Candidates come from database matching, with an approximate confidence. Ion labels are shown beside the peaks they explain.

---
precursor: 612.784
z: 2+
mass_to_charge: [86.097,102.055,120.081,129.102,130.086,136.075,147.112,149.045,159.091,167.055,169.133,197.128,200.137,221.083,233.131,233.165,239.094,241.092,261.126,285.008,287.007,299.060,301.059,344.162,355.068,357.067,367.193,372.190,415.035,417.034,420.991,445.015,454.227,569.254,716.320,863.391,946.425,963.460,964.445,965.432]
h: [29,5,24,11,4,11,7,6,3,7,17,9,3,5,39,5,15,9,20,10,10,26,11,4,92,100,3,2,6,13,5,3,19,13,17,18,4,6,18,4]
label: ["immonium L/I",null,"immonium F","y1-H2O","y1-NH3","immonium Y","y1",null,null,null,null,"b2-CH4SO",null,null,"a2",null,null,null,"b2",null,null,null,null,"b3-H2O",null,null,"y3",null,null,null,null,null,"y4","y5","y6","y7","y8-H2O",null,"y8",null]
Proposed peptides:
1. M[Oxidation]LTFFN[Deamidated]SGYK [near certain]
Chemical formula: C57H81N11O17S
Bond coverage: 7 of 9
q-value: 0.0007
Residues the ladder does not order: M1-L2, G8-Y9

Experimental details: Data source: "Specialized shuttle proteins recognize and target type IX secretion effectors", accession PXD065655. The sample derives from Flavobacterium johnsoniae. The study asks which PorP/SprF-like shuttle proteins recognize Type B C-terminal domains (CTDs) of type IX secretion substrates in Flavobacterium johnsoniae. Strains producing sfGFP fused to various CTDs, or periplasmic sfGFP as a control, were cross-linked and anti-GFP pull-downs were analysed by label-free quantitative proteomics, with three biological replicates each injected three times. Conditions of this sample: strain: CJ1827 (streptomycin-resistant derivative of ATCC 17061); material: cell lysate; medium: Casitone Yeast Extract (CYE); extract: anti-GFP co-immunoprecipitation after DSSO cross-linking. The protease here was trypsin. Instrument used: Q Exactive Plus. Fragment m/z values are singly charged equivalents where a charge could be assigned, and as recorded otherwise.